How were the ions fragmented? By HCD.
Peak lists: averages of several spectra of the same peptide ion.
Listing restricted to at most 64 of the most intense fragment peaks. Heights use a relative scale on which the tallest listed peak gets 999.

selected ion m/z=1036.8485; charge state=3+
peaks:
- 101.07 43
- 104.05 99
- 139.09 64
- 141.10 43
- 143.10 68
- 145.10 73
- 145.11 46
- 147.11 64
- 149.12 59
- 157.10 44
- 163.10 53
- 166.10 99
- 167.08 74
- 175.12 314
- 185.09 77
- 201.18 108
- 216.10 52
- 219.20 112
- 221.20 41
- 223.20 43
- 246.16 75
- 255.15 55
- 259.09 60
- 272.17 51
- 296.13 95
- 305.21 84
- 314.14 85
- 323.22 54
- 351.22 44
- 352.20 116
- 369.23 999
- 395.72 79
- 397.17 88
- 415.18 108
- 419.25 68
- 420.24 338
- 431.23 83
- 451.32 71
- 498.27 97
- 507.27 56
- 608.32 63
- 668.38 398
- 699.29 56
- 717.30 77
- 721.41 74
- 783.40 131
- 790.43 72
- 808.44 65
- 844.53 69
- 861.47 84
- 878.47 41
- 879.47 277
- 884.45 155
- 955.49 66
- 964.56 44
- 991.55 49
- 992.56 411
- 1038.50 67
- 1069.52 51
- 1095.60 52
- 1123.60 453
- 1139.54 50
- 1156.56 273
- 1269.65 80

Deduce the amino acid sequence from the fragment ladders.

The neutral mass of the precursor (m/z 1036.8485, 3+) is 3107.524 Da.

Start at 19.018 (water plus a proton) and follow the y series from the C-terminus:
y1 175.12: +156.10 = R
y2 272.17: +97.05 = P
y3 369.23: +97.06 = P
y4 498.27: +129.04 = E
y6 668.38: +170.11 = a gap that fits A + V, or G + L/I (order open)
y7 783.40: +115.02 = possibly D
y8 884.45: +101.05 = T
y9 955.49: +71.04 = A
y10 1069.52: +114.03 = N
y11 1156.56: +87.04 = S
y12 1269.65: +113.09 = L/I
Step from the last y ion to MH+: 1838.88 = an unread stretch

Here is the b series, read from the N-terminus and starting from a proton (1.007):
b1 420.24: +419.23 = possibly D, after taking off the terminal +304.21
b2 507.27: +87.03 = S
b3 608.32: +101.05 = T
b4 721.41: +113.09 = L/I
b5 808.44: +87.03 = S
b6 879.47: +71.03 = A
b7 992.56: +113.09 = L/I
b8 1123.60: +131.04 = M

Across the two ladders, b 1123.60 to the complement of y 1269.65: 716.29 = an unread stretch

Reading, N- to C-terminus: {419.23}STLSALM{716.29}LSNAT{115.02}{170.11}EPPR (unresolved stretches are given as masses). L = Leu or Ile.

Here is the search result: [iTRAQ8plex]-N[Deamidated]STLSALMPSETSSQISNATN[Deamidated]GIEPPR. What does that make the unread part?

[iTRAQ8plex]-N[Deamidated] accounts for the 419.23 gap (calc. 419.232).
PSETSSQ accounts for the 716.29 gap (calc. 716.298).
N[Deamidated] accounts for the 115.02 gap (calc. 115.027).
GI accounts for the 170.11 gap (calc. 170.106).
Its calculated mass is 3107.524 Da, and the precursor gives 3107.524.

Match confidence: 0.99
Ions assigned:
* 175.12 = y1
* 272.17 = y2
* 369.23 = y3
* 498.27 = y4
* 668.38 = y6
* 783.40 = y7
* 884.45 = y8
* 955.49 = y9
* 1069.52 = y10
* 1156.56 = y11
* 1269.65 = y12
* 420.24 = b1
* 507.27 = b2
* 608.32 = b3
* 721.41 = b4
* 808.44 = b5
* 879.47 = b6
* 992.56 = b7
* 1123.60 = b8
* 255.15 = y2-NH3
* 351.22 = y3-H2O
* 352.20 = y3-NH3
* 1139.54 = y11-NH3
* 790.43 = b5-H2O
* 861.47 = b6-H2O
* 964.56 = a7
* 1095.60 = a8
* 157.10 = int(PS-CO)
* 167.08 = int(PS-H2O)
* 185.09 = int(PS)
* 216.10 = int(SQ)
* 296.13 = int(PSE-H2O)
* 314.14 = int(PSE)
* 415.18 = int(PSET)
* 101.07 = imm Q
* 104.05 = imm M
* 305.21 = intact tag